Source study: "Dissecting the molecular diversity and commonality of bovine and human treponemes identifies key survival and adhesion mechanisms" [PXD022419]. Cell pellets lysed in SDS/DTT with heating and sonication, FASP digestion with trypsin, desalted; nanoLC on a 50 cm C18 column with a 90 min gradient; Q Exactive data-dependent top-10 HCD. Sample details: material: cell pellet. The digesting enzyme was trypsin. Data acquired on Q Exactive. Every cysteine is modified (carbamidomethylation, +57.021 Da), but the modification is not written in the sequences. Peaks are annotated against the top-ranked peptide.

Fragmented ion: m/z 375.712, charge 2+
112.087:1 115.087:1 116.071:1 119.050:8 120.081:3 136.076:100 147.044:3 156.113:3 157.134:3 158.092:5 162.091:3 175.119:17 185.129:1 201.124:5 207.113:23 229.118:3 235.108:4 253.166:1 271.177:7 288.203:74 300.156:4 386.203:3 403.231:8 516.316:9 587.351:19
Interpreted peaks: y5+ at 516.316, y6+ +A at 587.351, b2+ +YA at 235.108, a2+ at 207.113, imm. Y at 136.076
Candidates:
1. YAGKSPK (confidence 0.80)
Precursor neutral mass: 749.409 Da